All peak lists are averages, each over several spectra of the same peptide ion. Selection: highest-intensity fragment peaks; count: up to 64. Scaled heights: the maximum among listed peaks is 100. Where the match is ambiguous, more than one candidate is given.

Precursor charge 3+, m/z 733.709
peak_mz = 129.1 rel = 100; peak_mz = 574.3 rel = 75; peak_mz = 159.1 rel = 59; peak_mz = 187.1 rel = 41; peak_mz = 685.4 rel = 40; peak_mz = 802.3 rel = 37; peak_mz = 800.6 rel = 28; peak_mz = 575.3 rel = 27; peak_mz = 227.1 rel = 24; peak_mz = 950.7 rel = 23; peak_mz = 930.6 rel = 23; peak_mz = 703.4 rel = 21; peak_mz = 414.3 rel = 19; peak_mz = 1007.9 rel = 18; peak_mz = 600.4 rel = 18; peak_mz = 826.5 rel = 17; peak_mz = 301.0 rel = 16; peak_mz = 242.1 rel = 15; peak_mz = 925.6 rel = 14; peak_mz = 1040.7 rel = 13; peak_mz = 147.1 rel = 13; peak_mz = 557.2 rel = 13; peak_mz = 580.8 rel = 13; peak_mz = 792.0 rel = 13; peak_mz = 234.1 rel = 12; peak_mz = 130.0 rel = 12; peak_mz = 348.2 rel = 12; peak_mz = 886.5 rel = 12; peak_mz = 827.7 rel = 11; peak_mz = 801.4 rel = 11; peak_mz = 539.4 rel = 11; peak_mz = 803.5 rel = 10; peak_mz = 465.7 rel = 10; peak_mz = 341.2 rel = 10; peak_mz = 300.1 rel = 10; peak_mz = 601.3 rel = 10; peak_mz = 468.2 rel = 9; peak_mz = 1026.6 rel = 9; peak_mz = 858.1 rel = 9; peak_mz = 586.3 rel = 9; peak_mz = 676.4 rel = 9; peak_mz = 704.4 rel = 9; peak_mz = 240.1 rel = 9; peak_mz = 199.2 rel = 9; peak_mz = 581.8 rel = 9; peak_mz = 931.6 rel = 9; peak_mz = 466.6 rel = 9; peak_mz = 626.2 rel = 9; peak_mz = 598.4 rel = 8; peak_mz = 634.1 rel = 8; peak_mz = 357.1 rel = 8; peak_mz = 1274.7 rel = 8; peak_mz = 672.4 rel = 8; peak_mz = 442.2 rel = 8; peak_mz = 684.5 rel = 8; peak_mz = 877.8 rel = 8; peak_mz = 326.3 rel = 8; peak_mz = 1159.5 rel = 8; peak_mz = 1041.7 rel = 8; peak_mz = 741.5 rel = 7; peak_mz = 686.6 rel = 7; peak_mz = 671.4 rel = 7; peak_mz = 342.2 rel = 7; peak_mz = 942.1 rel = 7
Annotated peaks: 129.1 (y1-H2O+) | 147.1 (y1+) | 159.1 (a2+) | 187.1 (b2+) | 234.1 (y2+) | 348.2 (y3+) | 574.3 (y5+) | 575.3 (y5+ M+1) | 600.4 (b6+) | 634.1 (y17+++) | 685.4 (b19+++ or y6-H2O+) | 703.4 (y6+) | 704.4 (y6+ M+1) | 800.6 (y14++) | 802.3 (y7+) | 803.5 (y7+ M+1) | 826.5 (b8+) | 827.7 (b8+ M+1) | 858.1 (y15++) | 886.5 (y16++) | 925.6 (b9+) | 930.6 (y8+) | 931.6 (y8+ M+1) | 950.7 (y17++) | 1040.7 (b10+ or y9-H2O+) | 1159.5 (y10+) | 1274.7 (y11+)
Proposed peptide: SVIKGDPEVDTQKVEPENSK, high
Modified residues: none | Chemical formula: C93H155N25O36 | Share of listed intensity explained: 63% | Order not shown by the fragments: S1-V2, P7-E8, T11-Q12, P16-E17

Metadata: Organism of origin: Zea mays. Fragmentation: HCD. The fragment scans are low resolution (about ±0.5 m/z).